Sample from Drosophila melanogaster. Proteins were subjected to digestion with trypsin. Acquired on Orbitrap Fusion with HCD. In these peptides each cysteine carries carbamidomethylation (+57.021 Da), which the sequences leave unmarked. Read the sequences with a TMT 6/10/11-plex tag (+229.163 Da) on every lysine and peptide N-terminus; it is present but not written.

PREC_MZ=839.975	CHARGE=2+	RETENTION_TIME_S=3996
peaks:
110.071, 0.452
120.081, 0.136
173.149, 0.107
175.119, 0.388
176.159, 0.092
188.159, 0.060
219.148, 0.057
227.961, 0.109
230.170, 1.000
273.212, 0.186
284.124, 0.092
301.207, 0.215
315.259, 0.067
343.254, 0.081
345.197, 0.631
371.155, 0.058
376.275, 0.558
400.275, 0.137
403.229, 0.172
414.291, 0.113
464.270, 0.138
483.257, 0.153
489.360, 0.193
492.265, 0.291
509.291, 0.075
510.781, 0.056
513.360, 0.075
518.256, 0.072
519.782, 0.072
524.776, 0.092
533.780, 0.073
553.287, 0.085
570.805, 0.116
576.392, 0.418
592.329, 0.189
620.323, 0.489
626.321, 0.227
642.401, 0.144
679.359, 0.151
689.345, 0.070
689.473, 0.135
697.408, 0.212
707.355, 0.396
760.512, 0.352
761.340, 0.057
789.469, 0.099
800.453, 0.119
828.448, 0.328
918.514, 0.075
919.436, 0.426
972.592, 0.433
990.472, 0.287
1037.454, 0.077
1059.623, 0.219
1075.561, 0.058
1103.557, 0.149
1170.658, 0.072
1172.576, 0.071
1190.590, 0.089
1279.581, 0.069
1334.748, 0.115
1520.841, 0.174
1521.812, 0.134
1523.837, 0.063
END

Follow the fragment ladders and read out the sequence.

Charge 2+ and m/z 839.975 put the neutral mass of the precursor at 1677.935 Da.

y ions: C-terminus first, starting mass water plus a proton (19.018):
y1 376.275: +357.257 = K(+229.16)
y2 489.360: +113.085 = L/I
y3 576.392: +87.032 = S
y4 689.473: +113.081 = L/I
y5 760.512: +71.039 = A
y7 972.592: +212.080 = a gap (could be D + P, in either order)
y8 1059.623: +87.031 = S
y10 1334.748: +275.125 = a gap (could be F + Q, in either order)
Difference between MH+ and the last y ion: 344.19 = D with the terminal +229.16

From the N-terminus, the b series, with one proton (1.007) as its origin:
b1 345.197: +344.190 = D with the terminal +229.16
b2 492.265: +147.068 = F
b3 620.323: +128.058 = Q
b4 707.355: +87.032 = S
b6 919.436: +212.081 = a gap (could be D + P, in either order)
b7 990.472: +71.036 = A
b8 1103.557: +113.085 = L/I
b9 1190.590: +87.033 = S
Step from the last b ion to MH+ less water: 470.34 = a gap (could be K(+229.16) + L/I, in either order)

These singly charged ions give only part of the sequence: DFQS<gap 212.081>ALSLK. Mass does not tell L from I, so L stands for either.

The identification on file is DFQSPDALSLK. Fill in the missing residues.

PD accounts for the 212.081 gap (calc. 212.080).
The peptide's calculated mass is 1677.934 Da.

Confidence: 0.99
Interpreted peaks: 376.275 (y1), 489.360 (y2), 576.392 (y3), 689.473 (y4), 760.512 (y5), 972.592 (y7), 1059.623 (y8), 1334.748 (y10), 345.197 (b1), 492.265 (b2), 620.323 (b3), 707.355 (b4), 919.436 (b6), 990.472 (b7), 1103.557 (b8), 1190.590 (b9), 1170.658 (y9-NH3), 689.345 (b4-H2O), 1172.576 (b9-H2O), 464.270 (a2), 592.329 (a3), 679.359 (a4), 1075.561 (a8), 284.124 (internal PDA), 371.155 (internal SPDA), 120.081 (imm. F), 230.170 (tag ion)